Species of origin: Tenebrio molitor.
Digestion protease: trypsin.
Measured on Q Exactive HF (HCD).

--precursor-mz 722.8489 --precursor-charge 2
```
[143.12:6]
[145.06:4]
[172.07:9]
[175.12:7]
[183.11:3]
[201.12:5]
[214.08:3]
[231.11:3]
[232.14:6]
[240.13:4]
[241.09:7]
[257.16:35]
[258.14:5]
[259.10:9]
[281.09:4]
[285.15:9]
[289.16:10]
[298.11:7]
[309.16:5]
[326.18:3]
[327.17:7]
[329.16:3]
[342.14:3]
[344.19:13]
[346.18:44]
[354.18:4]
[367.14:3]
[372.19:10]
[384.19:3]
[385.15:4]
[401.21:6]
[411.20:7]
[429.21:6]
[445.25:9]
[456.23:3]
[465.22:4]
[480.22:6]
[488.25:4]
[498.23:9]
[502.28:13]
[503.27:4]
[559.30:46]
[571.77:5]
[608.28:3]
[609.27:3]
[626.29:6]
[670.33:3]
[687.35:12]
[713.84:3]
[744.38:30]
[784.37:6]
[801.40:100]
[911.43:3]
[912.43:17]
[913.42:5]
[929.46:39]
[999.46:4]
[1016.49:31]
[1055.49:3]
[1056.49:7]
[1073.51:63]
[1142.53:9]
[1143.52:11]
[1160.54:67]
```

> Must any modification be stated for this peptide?
No reportable modification.

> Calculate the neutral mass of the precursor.
1443.683 Da, found by subtracting 1.00728 from the m/z and multiplying the difference by 2.

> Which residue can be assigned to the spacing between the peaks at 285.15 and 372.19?
The difference is 87.04, which corresponds to serine (S), residue mass 87.03.

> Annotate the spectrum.
ion	m/z
internal-SG	145.06
b3	172.07
y1	175.12
internal-LS-H2O	183.11
internal-LS	201.12
y2	232.14
internal-GLS-H2O	240.13
a4	257.16
internal-GLS	258.14
b4	285.15
y3	289.16
y4-NH3	329.16
a5	344.19
y4	346.18
b5-H2O	354.18
b5	372.19
a6	401.21
b6-H2O	411.20
b6	429.21
y5	445.25
b7-H2O	498.23
y6	502.28
y7	559.30
y14-H2O++	571.77
b8-H2O	626.29
y8-NH3	670.33
y8	687.35
precursor-H2O++	713.84
y9	744.38
y10-NH3	784.37
y10	801.40
y11-NH3	912.43
y11	929.46
y12-NH3	999.46
y12	1016.49
y13-H2O	1055.49
y13-NH3	1056.49
y13	1073.51
y14-H2O	1142.53
y14-NH3	1143.52
y14	1160.54

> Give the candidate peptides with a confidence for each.
GGGLSGSQGGQGGVGGGR (firm, 99%)

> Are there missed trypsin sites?
Zero.